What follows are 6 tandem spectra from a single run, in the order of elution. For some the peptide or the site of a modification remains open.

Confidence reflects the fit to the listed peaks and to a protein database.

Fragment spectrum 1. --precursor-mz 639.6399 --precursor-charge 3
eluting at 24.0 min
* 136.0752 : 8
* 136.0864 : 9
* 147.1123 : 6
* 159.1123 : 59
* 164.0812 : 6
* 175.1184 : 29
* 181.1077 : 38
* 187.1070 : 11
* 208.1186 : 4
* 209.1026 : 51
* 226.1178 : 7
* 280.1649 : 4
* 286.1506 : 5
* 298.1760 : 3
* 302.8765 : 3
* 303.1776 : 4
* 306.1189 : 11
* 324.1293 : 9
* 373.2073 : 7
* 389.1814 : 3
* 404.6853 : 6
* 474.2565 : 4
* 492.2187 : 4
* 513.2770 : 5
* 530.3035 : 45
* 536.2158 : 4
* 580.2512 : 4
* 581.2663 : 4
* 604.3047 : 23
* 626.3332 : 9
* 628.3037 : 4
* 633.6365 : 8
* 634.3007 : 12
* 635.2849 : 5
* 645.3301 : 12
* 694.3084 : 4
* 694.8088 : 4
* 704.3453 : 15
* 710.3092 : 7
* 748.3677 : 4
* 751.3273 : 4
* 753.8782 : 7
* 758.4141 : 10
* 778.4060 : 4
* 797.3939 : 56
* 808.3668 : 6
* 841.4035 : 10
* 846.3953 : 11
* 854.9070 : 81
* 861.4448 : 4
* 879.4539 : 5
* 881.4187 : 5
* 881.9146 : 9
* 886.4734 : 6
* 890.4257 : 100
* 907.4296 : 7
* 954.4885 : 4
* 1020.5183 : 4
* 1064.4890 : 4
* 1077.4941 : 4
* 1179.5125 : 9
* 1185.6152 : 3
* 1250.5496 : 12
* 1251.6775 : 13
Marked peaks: 175.12 (y1 +R) | 303.18 (y2 +Q) | 530.30 (y4 +NL) | 645.33 (y5 +D) | 758.41 (y6 +I) | 886.47 (y7 +Q) | 604.30 (y10 2+ +LGE(na)) | 704.35 (y12 2+ +AE) | 753.88 (y13 2+ +V) | 797.39 (y14 2+ +S) | 854.91 (y15 2+ +D) | 890.43 (y16 2+ +A) | 209.10 (b2 +HA) | 324.13 (b3 +D) | 581.27 (b6 +SVA) | 710.31 (b7 +E) | 580.25 (b11 2+) | 694.31 (b13 2+ +ID) | 751.33 (b14 2+ +N) | 286.15 (y2-NH3) | 513.28 (y4-NH3) | 628.30 (y5-NH3) | 1077.49 (y9-NH3) | 846.40 (y15-NH3 2+) | 881.42 (y16-H2O 2+) | 881.91 (y16-NH3 2+) | 306.12 (b3-H2O) | 492.22 (b5-H2O) | 181.11 (a2) | 633.64 (precursor-H2O 3+) | 159.11 (internal SV-CO) | 187.11 (internal SV) | 694.81 (b13 2+ isotope)
Possible identities:
#1 HADSVAELGEQIDNLQR with a sodium ion in place of a proton (+21.982 Da); the site is not settled	90%

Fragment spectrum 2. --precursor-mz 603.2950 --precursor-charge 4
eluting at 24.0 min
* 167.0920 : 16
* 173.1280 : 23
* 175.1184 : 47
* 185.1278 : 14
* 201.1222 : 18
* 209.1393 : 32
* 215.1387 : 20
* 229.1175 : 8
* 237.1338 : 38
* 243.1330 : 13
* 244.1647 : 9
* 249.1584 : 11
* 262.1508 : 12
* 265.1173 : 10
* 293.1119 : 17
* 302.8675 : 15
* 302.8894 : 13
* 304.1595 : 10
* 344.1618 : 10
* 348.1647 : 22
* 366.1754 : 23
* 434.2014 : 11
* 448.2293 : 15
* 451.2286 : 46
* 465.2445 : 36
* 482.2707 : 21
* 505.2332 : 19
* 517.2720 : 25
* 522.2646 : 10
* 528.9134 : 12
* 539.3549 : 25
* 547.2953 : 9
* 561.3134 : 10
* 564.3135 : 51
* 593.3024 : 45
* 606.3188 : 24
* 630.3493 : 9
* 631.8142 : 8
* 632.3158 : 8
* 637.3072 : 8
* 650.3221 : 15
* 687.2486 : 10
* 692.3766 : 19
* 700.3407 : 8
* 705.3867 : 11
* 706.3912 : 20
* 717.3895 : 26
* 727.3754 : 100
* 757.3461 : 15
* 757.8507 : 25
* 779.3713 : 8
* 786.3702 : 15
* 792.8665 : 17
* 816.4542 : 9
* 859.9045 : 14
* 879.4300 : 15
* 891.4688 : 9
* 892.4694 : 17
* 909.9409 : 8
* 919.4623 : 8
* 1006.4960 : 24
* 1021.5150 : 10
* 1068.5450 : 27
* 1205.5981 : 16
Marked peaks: 175.12 (y1 +R) | 304.16 (y2 +E) | 451.23 (y3 +F) | 564.31 (y4 +L) | 727.38 (y5 +Y) | 1068.55 (y9) | 631.81 (y10 2+ +H(cam)) | 757.85 (y12 2+ +DH) | 786.37 (y13 2+ +G) | 859.90 (y14 2+ +F) | 237.13 (b2 +HV) | 366.18 (b3 +E) | 465.24 (b4 +V) | 593.30 (b5 +Q) | 692.38 (b6 +V) | 757.35 (b13 2+) | 505.23 (b13 3+) | 792.87 (b14 2+ +A) | 528.91 (b14 3+) | 434.20 (y3-NH3) | 348.16 (b3-H2O) | 879.43 (b8-NH3) | 209.14 (a2) | 201.12 (internal VE-CO) | 229.12 (internal VE) | 632.32 (y10 2+ isotope)
Possible identities:
#1 HVEVQVFGDHH(cam)GNAVYLFER	45%
#2 HVEVQVFGDH(cam)HGNAVYLFER	30%
These differ only in where the modification sits.

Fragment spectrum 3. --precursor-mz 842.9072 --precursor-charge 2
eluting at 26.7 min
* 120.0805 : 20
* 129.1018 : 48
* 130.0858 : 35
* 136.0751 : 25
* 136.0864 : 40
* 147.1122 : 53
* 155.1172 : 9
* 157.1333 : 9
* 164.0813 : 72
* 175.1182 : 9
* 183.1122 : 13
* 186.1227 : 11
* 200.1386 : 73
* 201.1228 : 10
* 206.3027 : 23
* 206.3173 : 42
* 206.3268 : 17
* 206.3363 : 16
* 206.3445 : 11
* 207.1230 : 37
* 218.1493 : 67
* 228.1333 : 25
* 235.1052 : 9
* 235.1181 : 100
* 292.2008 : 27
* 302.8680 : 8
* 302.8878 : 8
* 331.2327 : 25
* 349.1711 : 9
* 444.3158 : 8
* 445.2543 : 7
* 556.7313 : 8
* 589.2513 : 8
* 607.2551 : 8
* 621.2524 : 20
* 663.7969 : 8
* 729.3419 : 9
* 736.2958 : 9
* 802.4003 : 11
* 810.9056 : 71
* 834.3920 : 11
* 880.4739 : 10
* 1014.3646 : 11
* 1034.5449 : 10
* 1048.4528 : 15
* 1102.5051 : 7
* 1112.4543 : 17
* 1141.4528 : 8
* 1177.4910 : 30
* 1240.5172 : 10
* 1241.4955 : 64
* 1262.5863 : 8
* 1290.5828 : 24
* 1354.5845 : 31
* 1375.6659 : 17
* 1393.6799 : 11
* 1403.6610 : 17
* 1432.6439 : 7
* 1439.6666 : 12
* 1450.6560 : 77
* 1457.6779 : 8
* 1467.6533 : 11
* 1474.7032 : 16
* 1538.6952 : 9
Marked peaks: 147.11 (y1 +K) | 218.15 (y2 +A) | 331.23 (y3 +I) | 444.32 (y4 +I) | 880.47 (y8) | 1457.68 (y13) | 729.34 (y13 2+) | 228.13 (b2 +NL) | 1112.45 (b10) | 1241.50 (b11 +E) | 1354.58 (b12 +I) | 1467.65 (b13 +I) | 1538.70 (b14 +A) | 129.10 (y1-H2O) | 130.09 (y1-NH3) | 201.12 (y2-NH3) | 1034.54 (y10-CH4SO) | 1393.68 (y13-CH4SO) | 1439.67 (y13-H2O) | 1048.45 (b10-CH4SO) | 1177.49 (b11-CH4SO) | 1290.58 (b12-CH4SO) | 1403.66 (b13-CH4SO) | 1474.70 (b14-CH4SO) | 200.14 (a2) | 810.91 (precursor-CH4SO 2+) | 834.39 (precursor-NH3 2+)
Possible identities:
#1 NLTEEM(ox)AGLDEIIAK with a sodium ion in place of a proton (+21.982 Da) (unlocalised)	90%

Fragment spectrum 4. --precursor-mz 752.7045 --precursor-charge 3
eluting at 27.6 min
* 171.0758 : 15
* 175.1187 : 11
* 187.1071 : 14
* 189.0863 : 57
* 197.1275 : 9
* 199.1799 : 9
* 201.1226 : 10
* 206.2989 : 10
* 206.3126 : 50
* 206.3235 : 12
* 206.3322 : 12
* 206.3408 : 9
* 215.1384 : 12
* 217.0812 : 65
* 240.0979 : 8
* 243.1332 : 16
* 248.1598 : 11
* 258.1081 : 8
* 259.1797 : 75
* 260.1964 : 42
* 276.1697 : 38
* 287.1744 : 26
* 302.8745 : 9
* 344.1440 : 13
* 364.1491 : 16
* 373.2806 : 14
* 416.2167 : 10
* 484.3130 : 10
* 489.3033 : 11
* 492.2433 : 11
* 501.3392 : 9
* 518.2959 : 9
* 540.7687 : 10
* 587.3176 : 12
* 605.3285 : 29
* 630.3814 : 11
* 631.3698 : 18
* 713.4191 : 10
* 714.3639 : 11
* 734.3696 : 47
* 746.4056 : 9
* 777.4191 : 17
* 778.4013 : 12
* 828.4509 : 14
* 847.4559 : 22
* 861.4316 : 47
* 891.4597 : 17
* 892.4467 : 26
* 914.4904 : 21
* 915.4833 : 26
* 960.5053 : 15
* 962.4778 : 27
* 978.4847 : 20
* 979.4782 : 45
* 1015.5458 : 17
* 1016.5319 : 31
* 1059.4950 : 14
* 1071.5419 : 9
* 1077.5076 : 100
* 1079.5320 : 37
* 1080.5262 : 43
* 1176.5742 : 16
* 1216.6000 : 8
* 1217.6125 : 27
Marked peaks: 260.20 (y2 +IK) | 373.28 (y3 +I) | 501.34 (y4 +Q) | 630.38 (y5 +E) | 777.42 (y6 +M(ox)) | 892.45 (y7 +N(deam)) | 979.48 (y8 +S) | 1080.53 (y9 +T) | 540.77 (y9 2+) | 217.08 (b2 +SE) | 364.15 (b3 +F) | 492.24 (b4 +K) | 605.33 (b5 +L) | 734.37 (b6 +E) | 847.46 (b7 +L) | 962.48 (b8 +D) | 1077.51 (b9 +D) | 1176.57 (b10 +V) | 484.31 (y4-NH3) | 713.42 (y6-CH4SO) | 828.45 (y7-CH4SO) | 915.48 (y8-CH4SO) | 587.32 (b5-H2O) | 1059.50 (b9-H2O) | 189.09 (a2) | 201.12 (internal VT) | 215.14 (internal LE-CO) | 240.10 (internal EQ-H2O) | 243.13 (internal LE) | 258.11 (internal EQ) | 276.17 (internal FK) | 344.14 (internal LDD) | 518.30 (internal EFKL)
Possible identities:
#1 SEFKLELDDVTSN(deam)M(ox)EQIIK	85%
#2 SEFKLELDDVTSNM(ox)EQIIK with an M+1 precursor	5%
The 1 Da shift has two readings: isotope or deamidation.

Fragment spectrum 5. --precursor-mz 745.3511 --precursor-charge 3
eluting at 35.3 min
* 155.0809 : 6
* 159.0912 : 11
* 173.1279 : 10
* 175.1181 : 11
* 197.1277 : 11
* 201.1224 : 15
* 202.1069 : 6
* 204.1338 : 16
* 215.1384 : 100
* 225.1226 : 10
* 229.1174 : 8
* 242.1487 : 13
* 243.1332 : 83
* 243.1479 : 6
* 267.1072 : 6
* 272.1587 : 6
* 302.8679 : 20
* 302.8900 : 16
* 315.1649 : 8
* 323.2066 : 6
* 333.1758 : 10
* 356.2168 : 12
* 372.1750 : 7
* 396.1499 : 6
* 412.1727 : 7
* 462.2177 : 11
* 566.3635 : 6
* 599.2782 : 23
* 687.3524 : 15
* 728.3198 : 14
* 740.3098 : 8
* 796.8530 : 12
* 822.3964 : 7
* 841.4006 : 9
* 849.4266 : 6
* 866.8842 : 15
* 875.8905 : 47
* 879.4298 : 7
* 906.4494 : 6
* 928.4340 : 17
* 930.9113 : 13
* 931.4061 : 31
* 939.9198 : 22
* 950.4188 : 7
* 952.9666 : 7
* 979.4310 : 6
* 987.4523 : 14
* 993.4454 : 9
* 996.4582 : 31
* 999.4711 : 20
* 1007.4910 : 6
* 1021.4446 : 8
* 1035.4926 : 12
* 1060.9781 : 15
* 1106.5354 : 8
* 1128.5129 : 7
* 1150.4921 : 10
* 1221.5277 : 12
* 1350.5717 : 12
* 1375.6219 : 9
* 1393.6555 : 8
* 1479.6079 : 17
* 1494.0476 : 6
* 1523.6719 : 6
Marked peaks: 204.13 (y2 +GK) | 333.18 (y3 +E) | 462.22 (y4 +E) | 599.28 (y5 +H) | 728.32 (y6 +E) | 841.40 (y7 +L) | 928.43 (y8 +S) | 999.47 (y9 +A) | 1128.51 (y10 +E) | 1350.57 (y12 +E(na)A) | 1479.61 (y13 +E) | 740.31 (y13 2+) | 796.85 (y14 2+ +L) | 875.89 (y16 2+ +SA) | 939.92 (y17 2+ +Q) | 996.46 (y18 2+ +L) | 1060.98 (y19 2+ +E) | 243.13 (b2 +LE) | 356.22 (b3 +L) | 1035.49 (b9) | 1106.54 (b10 +A) | 315.16 (y3-H2O) | 866.88 (y16-H2O 2+) | 930.91 (y17-H2O 2+) | 931.41 (y17-NH3 2+) | 987.45 (y18-H2O 2+) | 225.12 (b2-H2O) | 1375.62 (b13-H2O) | 215.14 (a2) | 173.13 (internal SL-CO) | 201.12 (internal SL) | 242.15 (internal LQ) | 267.11 (internal EH) | 272.16 (internal SAL) | 396.15 (internal EHE)
Possible identities:
#1 LELQSALEEAEASLEHEEGK, carrying a sodium ion in place of a proton (+21.982 Da) at an undetermined site	90%

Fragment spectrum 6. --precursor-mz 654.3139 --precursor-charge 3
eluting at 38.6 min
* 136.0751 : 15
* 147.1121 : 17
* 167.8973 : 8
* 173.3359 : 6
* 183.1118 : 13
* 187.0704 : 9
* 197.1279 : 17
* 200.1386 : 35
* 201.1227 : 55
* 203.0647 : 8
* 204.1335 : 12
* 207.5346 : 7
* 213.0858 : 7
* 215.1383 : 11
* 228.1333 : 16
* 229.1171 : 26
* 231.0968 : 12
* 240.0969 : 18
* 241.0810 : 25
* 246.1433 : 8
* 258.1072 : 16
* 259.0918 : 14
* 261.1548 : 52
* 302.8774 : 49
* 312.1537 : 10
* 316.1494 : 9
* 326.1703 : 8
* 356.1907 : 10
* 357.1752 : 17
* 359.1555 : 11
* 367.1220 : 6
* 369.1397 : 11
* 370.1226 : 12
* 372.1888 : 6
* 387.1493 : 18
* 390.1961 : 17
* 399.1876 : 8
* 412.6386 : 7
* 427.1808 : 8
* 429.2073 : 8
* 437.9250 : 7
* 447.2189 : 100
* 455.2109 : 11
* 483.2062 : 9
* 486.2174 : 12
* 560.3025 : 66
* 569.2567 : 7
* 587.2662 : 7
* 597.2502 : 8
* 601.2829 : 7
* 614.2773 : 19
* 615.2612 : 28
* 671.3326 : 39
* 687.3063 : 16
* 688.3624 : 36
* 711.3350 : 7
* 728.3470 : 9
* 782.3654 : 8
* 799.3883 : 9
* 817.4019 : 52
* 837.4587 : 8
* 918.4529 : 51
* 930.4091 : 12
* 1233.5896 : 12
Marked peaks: 147.11 (y1 +K) | 204.13 (y2 +G) | 261.15 (y3 +G) | 390.20 (y4 +E) | 447.22 (y5 +G) | 560.30 (y6 +L) | 688.36 (y7 +Q) | 817.40 (y8 +E) | 918.45 (y9 +T) | 1233.59 (y12 +SDL) | 229.12 (b2 +N(deam)L) | 357.18 (b3 +Q) | 486.22 (b4 +E) | 615.26 (b5 +E) | 728.35 (b6 +I) | 930.41 (b8 +SD) | 372.19 (y4-H2O) | 429.21 (y5-H2O) | 671.33 (y7-NH3) | 799.39 (y8-H2O) | 597.25 (b5-H2O) | 201.12 (a2) | 587.27 (a5) | 187.07 (internal GE) | 197.13 (internal LT-H2O) | 203.06 (internal SD) | 213.09 (internal TE-H2O) | 215.14 (internal LT) | 231.10 (internal TE) | 240.10 (internal QE-H2O) | 241.08 (internal EE-H2O) | 258.11 (internal QE) | 259.09 (internal EE) | 316.15 (internal ISD) | 359.16 (internal TEQ) | 369.14 (internal QEE-H2O) | 387.15 (internal QEE)
Possible identities:
#1 N(deam)LQEEISDLTEQLGEGGK	75%
#2 NLQ(deam)EEISDLTEQLGEGGK	20%
These differ only in where the modification sits.

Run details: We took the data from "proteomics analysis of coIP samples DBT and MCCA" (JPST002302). Source organism: Mus musculus. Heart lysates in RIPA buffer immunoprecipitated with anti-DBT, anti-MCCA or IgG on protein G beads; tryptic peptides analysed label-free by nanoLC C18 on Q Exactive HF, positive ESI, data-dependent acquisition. Sample details: treatment: anti-MCCA antibody pull-down. The proteins had been digested by trypsin. The peptide ions were fragmented by HCD.